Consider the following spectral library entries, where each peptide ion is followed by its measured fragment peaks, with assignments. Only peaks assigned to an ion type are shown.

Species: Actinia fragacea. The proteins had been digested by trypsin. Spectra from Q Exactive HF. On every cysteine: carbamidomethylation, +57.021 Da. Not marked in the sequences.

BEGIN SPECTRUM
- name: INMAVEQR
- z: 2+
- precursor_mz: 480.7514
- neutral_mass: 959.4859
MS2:
(101.071,9) Q immonium
(102.055,8) E immonium
(104.053,19) M immonium
(158.092,5) y1-NH3
(171.112,9) AV internal
(175.118,25) y1
(200.138,12) a2
(201.122,14) VE-CO internal
(211.107,16) b2-NH3
(218.095,6) NM-CO internal
(228.133,57) b2
(229.118,8) VE internal
(246.090,7) NM internal
(266.148,13) y4^2
(286.150,8) y2-NH3
(303.176,36) y2
(317.127,7) NMA internal
(342.147,12) b3-NH3
(359.173,9) b3
(432.219,24) y3
(531.286,61) y4
(602.322,77) y5
(733.364,100) y6
(847.405,65) y7
END SPECTRUM
Match confidence: 99%

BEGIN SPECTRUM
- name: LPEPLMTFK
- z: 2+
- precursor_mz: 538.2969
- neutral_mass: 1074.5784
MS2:
(102.055,13) E immonium
(104.053,22) M immonium
(120.080,81) F immonium
(129.102,51) y1-H2O
(130.086,33) y1-NH3
(147.112,48) y1
(183.148,32) a2
(211.143,35) b2
(294.180,17) y2
(368.705,9) y6^2
(395.227,12) y3
(481.750,27) y8^2
(526.267,14) y4
(736.401,100) y6
(847.431,16) y7-H2O
(865.443,21) y7
(962.495,21) y8
END SPECTRUM
Match confidence: 99%

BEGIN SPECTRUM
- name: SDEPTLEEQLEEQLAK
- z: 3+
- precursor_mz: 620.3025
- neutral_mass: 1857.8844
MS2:
(101.071,43) Q immonium
(102.055,100) E immonium
(129.102,26) y1-H2O
(147.112,50) y1
(175.070,36) a2
(201.122,87) y2-NH3
(203.065,76) b2
(218.148,39) y2
(331.232,24) y3
(332.107,30) b3
(353.180,13) EQL-H2O internal
(369.138,26) EEQ-H2O internal
(371.190,15) EQL internal
(387.148,24) EEQ internal
(441.231,25) EPTL internal
(459.289,21) y4
(500.231,27) LEEQ internal
(512.194,24) b5-H2O
(530.205,22) b5
(570.271,13) PTLEE internal
(570.317,12) y5-H2O
(588.333,53) y5
(625.278,24) b6-H2O
(717.373,100) y6
(772.329,22) b7
(830.456,66) y7
(941.489,14) y8-NH3
(942.489,14) y8-NH3 M+1
(958.512,21) y8
(1087.552,16) y9
(1216.601,12) y10
END SPECTRUM
Match confidence: 99%

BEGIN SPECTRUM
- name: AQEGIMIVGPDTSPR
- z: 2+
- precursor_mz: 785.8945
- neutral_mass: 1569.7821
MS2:
(101.071,16) Q immonium
(183.076,16) b2-NH3
(200.102,41) b2
(300.154,23) EGI internal
(329.144,10) b3
(386.165,11) b4
(460.249,26) y4
(471.254,16) y9^2
(672.328,24) y6
(729.348,100) y7
(828.417,84) y8
(941.500,47) y9
(1072.540,99) y10
(1185.621,19) y11
(1242.646,24) y12
(1371.693,25) y13
END SPECTRUM
Match confidence: 99%

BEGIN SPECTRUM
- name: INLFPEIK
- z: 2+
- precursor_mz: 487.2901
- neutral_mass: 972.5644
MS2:
(102.055,3) E immonium
(120.080,100) F immonium
(129.102,14) y1-H2O
(130.086,8) y1-NH3
(147.112,18) y1
(200.138,14) a2
(211.107,11) b2-NH3
(228.133,41) b2
(242.185,3) y2-H2O
(260.196,24) y2
(340.185,16) PEI internal
(341.217,6) b3
(371.226,4) y3-H2O
(374.169,5) FPE internal
(375.200,5) NLF internal
(389.237,3) y3
(615.348,3) y5-H2O
(633.357,23) y5
(746.442,17) y6
(843.456,7) y7-NH3
(860.481,18) y7
END SPECTRUM
Match confidence: 99%

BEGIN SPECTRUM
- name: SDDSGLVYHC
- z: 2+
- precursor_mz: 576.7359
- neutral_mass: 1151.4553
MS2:
(110.071,63) H immonium
(133.042,11) C(cam) immonium
(136.075,42) Y immonium
(175.071,54) a2
(179.048,16) y1
(203.065,79) b2
(258.143,17) SGL internal
(300.081,10) b3-H2O
(316.106,100) y2
(318.092,30) b3
(400.196,12) VYH internal
(444.133,10) b5-H2O
(479.168,57) y3
(691.317,12) y5
(748.340,30) y6
(835.373,26) y7
(950.394,29) y8
END SPECTRUM
Match confidence: 99%